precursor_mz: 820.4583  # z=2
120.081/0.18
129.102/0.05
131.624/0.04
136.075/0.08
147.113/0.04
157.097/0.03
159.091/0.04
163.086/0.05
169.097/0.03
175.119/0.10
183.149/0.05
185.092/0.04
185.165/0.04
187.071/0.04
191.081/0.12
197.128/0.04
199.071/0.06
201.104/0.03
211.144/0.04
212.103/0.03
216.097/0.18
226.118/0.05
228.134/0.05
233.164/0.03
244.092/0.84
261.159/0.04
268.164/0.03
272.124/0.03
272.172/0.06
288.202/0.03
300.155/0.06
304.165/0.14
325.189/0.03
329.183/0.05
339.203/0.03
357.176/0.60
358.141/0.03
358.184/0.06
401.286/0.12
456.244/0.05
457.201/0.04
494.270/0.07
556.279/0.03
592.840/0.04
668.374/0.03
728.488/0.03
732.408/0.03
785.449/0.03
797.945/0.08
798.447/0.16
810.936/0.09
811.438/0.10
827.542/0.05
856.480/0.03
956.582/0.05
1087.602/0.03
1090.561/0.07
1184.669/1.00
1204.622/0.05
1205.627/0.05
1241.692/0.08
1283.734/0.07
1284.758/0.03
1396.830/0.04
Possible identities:
1) [+57.0215]-GELVPMEVVLDLLR	leaning, 65%
2) GE[+57.0215]LVPMEVVLDLLR	doubtful, 10%
Too few site-determining ions to place the modification firmly.
Measured neutral mass: 1638.902 Da
Fragment assignments for the first candidate: [(1184.67, "y10"), (244.09, "b2"), (357.18, "b3"), (216.10, "a2"), (401.29, "y3"), (175.12, "y1"), (1283.73, "y11"), (456.24, "b4"), (956.58, "y8"), (827.54, "y7"), (329.18, "a3"), (1396.83, "y12"), (592.84, "y10++"), (197.13, "int. VP"), (358.14, "int. PME"), (288.20, "y2"), (556.28, "int. PMEVV")]

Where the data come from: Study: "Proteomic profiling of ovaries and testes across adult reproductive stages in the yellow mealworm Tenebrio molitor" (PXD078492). The origin of the sample is Tenebrio molitor. Sample details: material: ovary; time: 1 days post-eclosion. The protease used was trypsin. Fragmentation by HCD; spectra measured on Q Exactive HF.